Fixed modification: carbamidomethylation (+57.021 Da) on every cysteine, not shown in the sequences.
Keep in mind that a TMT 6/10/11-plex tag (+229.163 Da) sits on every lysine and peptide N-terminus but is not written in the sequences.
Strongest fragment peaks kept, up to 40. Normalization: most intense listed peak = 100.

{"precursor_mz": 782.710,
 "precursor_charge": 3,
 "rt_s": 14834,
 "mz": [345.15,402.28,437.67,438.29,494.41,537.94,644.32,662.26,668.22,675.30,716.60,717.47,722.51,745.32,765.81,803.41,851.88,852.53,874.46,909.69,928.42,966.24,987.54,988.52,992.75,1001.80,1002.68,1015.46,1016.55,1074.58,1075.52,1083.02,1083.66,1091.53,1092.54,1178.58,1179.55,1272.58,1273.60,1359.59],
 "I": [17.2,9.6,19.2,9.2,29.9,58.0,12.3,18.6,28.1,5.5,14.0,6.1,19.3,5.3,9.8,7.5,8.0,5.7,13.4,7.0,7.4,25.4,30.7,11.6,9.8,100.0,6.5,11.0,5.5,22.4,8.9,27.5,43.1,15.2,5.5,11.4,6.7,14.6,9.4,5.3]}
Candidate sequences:
#1 ENMAQALSPDMLATDLAYY | high, 90%
Modifications: only the fixed ones | Chemical formula: C100[13C]4H161N22[15N]O34S2 | Explained intensity: 67% | Cleavages seen: 12 of 18 | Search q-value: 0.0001 | Protein match: Argininosuccinate lyase (Asl, P20673) | Species: Rattus norvegicus | Observed mass: 2345.108 Da | Specificity: one end was not made by the enzyme
Annotated peaks: 345.15 y2 +YY; 644.32 y5 +DLA; 745.32 y6 +T; 1272.58 y11; 1359.59 y12 +S; 675.30 b4; 803.41 b5 +Q; 402.28 b5^2+; 874.46 b6 +A; 987.54 b7 +L; 494.41 b7^2+; 1074.58 b8 +S; 537.94 b8^2+; 765.81 b12^2+; 851.88 b14^2+ +AT; 909.69 b15^2+ +D; 966.24 b16^2+ +L; 1001.80 b17^2+ +A; 1083.02 b18^2+ +Y; 928.42 y17-H2O^2+; 992.75 b17-H2O^2+; 988.52 b7 isotope; 1075.52 b8 isotope; 1273.60 y11 isotope

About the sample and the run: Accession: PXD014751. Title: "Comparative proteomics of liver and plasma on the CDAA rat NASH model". The origin of the sample is Rattus norvegicus. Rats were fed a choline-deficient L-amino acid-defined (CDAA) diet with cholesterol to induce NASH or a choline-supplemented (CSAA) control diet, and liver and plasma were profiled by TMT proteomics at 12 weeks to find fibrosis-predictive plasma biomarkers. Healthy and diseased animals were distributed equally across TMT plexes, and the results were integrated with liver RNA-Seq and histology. The sample: strain: Han Wistar (RjHan:WI); time: 12 weeks on diet; diet: CDAA and CSAA animals mixed in one TMT plex. Enzyme: trypsin. The instrument was Orbitrap Fusion Lumos, and the fragmentation method was CID. Fragment tolerance: 0.5 m/z.